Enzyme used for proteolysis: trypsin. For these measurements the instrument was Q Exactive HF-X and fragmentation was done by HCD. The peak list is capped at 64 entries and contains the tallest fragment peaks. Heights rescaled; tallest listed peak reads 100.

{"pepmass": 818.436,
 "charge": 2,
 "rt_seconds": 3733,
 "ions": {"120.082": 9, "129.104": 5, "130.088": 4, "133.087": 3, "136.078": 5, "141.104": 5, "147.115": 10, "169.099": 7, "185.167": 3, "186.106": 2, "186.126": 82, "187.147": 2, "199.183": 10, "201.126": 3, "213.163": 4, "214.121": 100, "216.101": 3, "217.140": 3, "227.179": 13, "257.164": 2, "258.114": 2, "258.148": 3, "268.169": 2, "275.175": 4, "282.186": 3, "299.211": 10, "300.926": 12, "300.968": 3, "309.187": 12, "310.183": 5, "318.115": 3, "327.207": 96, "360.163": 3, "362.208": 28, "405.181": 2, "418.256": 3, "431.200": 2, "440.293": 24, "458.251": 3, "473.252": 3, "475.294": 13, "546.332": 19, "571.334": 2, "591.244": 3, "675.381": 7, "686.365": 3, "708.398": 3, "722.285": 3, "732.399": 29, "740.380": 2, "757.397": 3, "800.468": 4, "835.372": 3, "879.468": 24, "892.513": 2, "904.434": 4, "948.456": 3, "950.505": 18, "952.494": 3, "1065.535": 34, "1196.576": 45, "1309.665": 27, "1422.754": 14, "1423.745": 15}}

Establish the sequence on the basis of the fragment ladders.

Precursor m/z 818.436 at 2+ works out to 1634.857 Da neutral mass.

y ladder, read from the C-terminal end, beginning with water plus a proton (19.018):
y1 147.115: +128.097 = K
y2 275.175: +128.060 = Q
y3 362.208: +87.033 = S
y4 475.294: +113.086 = L/I
y5 546.332: +71.038 = A
y6 675.381: +129.049 = E
y7 732.399: +57.018 = G
y8 879.468: +147.069 = F
y9 950.505: +71.037 = A
y10 1065.535: +115.030 = D
y11 1196.576: +131.041 = M
y12 1309.665: +113.089 = L/I
y13 1422.754: +113.089 = L/I
From the end of the y ladder to the whole peptide (MH+): 213.11 = possibly G + R, or N + V (order not shown)

b ladder as read from the N-terminus, with a proton (1.007) as the base:
b2 214.121: +213.114 = possibly G + R, or N + V (order not shown)
b3 327.207: +113.086 = L/I
b4 440.293: +113.086 = L/I
b5 571.334: +131.041 = M
b6 686.365: +115.031 = D
b7 757.397: +71.032 = A

Result: [gap 213.114]LLMDAFGEALSQK, incomplete where a mass is shown. I and L are not distinguished.

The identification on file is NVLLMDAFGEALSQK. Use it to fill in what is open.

- NV: calculated 213.111, observed 213.114
Total: 1634.834 Da calculated, 1634.857 Da from the precursor.

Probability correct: 99%
Peak annotations:
mz,ion
120.082,immonium F
129.104,y(1)-18
130.088,y(1)-17
147.115,y(1)
185.167,int(VL-28)
186.126,a(2)
199.183,int(LL-28)
201.126,int(LS)
213.163,int(VL)
214.121,b(2)
216.101,int(SQ)
227.179,int(LL)
257.164,y(2)-18
258.114,int(GEA)
258.148,y(2)-17
275.175,y(2)
299.211,a(3)
310.183,b(3)-17
318.115,int(MDA)
327.207,b(3)
360.163,int(LMD)
362.208,y(3)
405.181,int(AFGE)
431.200,int(LMDA)
440.293,b(4)
473.252,int(LLMD)
475.294,y(4)
546.332,y(5)
571.334,b(5)
675.381,y(6)
686.365,b(6)
732.399,y(7)
740.380,b(7)-17
757.397,b(7)
879.468,y(8)
950.505,y(9)
1065.535,y(10)
1196.576,y(11)
1309.665,y(12)
1422.754,y(13)
1423.745,y(13) 13C